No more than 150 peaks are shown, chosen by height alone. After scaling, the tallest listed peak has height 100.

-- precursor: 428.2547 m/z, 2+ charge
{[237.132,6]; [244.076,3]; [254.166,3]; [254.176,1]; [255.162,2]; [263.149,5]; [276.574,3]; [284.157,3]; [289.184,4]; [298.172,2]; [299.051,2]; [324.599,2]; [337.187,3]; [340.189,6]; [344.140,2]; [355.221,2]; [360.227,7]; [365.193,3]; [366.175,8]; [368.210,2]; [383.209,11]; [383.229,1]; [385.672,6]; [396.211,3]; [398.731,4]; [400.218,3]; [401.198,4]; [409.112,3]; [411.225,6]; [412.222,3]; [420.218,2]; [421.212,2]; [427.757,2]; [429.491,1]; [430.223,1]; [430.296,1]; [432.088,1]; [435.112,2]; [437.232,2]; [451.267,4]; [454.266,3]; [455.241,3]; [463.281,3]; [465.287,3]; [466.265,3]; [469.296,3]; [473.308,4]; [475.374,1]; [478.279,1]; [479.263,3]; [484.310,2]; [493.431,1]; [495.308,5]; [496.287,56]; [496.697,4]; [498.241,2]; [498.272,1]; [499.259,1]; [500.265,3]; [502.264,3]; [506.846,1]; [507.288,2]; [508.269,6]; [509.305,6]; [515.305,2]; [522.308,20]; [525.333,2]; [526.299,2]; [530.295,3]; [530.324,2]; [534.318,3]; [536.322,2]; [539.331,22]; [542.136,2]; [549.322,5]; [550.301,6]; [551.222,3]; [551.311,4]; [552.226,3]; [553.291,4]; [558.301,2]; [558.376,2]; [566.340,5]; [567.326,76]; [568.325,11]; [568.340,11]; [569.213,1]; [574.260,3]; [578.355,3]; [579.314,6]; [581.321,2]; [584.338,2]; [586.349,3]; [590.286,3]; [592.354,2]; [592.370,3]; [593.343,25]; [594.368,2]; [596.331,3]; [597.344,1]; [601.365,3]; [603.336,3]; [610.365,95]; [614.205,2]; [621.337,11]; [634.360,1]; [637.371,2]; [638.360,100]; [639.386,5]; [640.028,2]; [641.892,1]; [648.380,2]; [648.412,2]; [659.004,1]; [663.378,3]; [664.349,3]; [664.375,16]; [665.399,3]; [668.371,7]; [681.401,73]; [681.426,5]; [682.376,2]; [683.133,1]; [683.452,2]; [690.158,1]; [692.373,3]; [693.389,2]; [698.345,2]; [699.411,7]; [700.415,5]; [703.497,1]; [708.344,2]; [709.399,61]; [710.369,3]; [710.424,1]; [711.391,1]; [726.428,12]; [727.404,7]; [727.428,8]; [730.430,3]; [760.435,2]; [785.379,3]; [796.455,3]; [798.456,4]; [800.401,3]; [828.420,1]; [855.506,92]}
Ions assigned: 289.184 y(3) +AAK, 360.227 y(4) +A, 473.308 y(5) +L, 699.411 y(7) +PE, 254.166 b(2) +RP, 383.209 b(3) +E, 496.287 b(4) +L, 567.326 b(5) +A, 638.360 b(6) +A, 709.399 b(7) +A, 584.338 y(6)-H2O, 681.401 y(7)-H2O, 682.376 y(7)-NH3, 237.132 b(2)-NH3, 365.193 b(3)-H2O, 366.175 b(3)-NH3, 478.279 b(4)-H2O, 479.263 b(4)-NH3, 549.322 b(5)-H2O, 550.301 b(5)-NH3, 621.337 b(6)-NH3, 692.373 b(7)-NH3, 539.331 a(5), 610.365 a(6), 855.506 precursor, 340.189 PEL internal, 411.225 PELA internal, 568.325 b(5) 13C, 700.415 y(7) 13C
Putative IDs:
  RPELAAAK - 0.99
Mods: none
Elemental formula: C37H66N12O11
Calculated monoisotopic mass: 854.4974 Da
Mass error: -3.0 ppm
Share of listed intensity explained: 64%
Cleavages seen: 7 of 7
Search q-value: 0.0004
Source protein: Electron transfer flavoprotein subunit alpha (CCNA_00763, A0A0H3C7R1)
Specificity: one end was not made by the enzyme
Order taken from the database: none

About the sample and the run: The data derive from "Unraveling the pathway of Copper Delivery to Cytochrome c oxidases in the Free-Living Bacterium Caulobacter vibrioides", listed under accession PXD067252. Species of origin: Caulobacter vibrioides NA1000. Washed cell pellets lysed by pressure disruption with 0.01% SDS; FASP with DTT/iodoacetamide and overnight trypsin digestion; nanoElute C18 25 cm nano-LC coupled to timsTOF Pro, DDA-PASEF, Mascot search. The sample: strain: NA1000; material: whole cells. Enzymatic digestion was performed using trypsin. Mass spectrometer: timsTOF Pro.